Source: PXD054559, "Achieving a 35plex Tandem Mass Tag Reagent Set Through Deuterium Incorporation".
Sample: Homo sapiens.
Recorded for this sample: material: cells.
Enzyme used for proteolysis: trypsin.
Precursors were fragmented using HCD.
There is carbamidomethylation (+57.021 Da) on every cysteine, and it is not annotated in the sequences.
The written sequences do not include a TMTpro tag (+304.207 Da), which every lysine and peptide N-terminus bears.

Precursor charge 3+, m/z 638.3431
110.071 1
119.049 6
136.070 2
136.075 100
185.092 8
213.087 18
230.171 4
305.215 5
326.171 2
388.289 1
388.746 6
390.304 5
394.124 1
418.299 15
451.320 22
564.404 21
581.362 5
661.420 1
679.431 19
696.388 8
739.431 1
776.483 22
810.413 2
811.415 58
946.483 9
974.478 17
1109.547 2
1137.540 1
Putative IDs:
1. IYDDYYPDLK (99%)
Formula: C78[13C]14H135N13[15N]4O26
Calculated mass: 1912.0115 Da
Mass error: -2.1 ppm
Share of listed intensity explained: 95%
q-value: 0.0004
Organism: Homo sapiens
Measured neutral mass: 1912.007 Da
Residues whose order the peaks leave open: none
Annotated peaks: Imm-Y at 136.075, internal PD-CO at 185.092, internal PD at 213.087, tag ion at 305.215, internal PDL at 326.171, y4++ at 388.746, a1 at 390.304, internal YDD at 394.124, b1 at 418.299, y1 at 451.320, y2 at 564.404, b2 at 581.362, y3-H2O at 661.420, y3 at 679.431, b3 at 696.388, y4 at 776.483, b4 at 811.415, a5 at 946.483, b5 at 974.478, a6 at 1109.547, b6 at 1137.540